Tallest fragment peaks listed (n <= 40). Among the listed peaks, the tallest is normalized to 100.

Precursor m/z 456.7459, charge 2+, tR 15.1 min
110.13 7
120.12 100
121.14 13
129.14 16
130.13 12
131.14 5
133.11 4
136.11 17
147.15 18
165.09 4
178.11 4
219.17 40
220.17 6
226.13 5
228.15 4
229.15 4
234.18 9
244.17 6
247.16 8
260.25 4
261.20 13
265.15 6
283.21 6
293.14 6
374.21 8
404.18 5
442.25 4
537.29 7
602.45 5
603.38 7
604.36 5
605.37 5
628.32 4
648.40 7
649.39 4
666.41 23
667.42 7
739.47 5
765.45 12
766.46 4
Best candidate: FVEYLNK (confidence 0.99)
Modified residues: none; Formula: C44H65N9O12; Calculated mass: 911.4753 Da; Precursor mass error: +2.2 ppm; Intensity explained: 42%; Taxon: Nitrosopumilus maritimus; Observed mass: 911.477 Da; Stretches of unproven order: Y4-L5
Annotated peaks:
110.13 7 unknown
120.12 100 unknown
121.14 13 unknown
129.14 16 y1-H2O
130.13 12 unknown
131.14 5 unknown
133.11 4 unknown
136.11 17 imm. Y
147.15 18 y1
165.09 4 unknown
178.11 4 unknown
219.17 40 a2
220.17 6 unknown
226.13 5 unknown
228.15 4 unknown
229.15 4 b2-H2O
234.18 9 unknown
244.17 6 y2-NH3
247.16 8 b2
260.25 4 unknown
261.20 13 y2
265.15 6 unknown
283.21 6 unknown
293.14 6 unknown
374.21 8 unknown
404.18 5 unknown
442.25 4 unknown
537.29 7 y4
602.45 5 unknown
603.38 7 unknown
604.36 5 unknown
605.37 5 unknown
628.32 4 unknown
648.40 7 y5-H2O
649.39 4 unknown
666.41 23 y5
667.42 7 y5 M+1
739.47 5 unknown
765.45 12 y6
766.46 4 unknown

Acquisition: Derived from Nitrosopumilus maritimus SCM1. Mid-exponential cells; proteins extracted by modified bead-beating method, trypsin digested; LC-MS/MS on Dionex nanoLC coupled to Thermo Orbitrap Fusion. Sample conditions: strain: SCM1; material: whole cells; medium: trace metal clean medium with 1 mM ammonia. The digesting enzyme was trypsin. Measured on Orbitrap Fusion. Fragment tolerance: 0.5 m/z.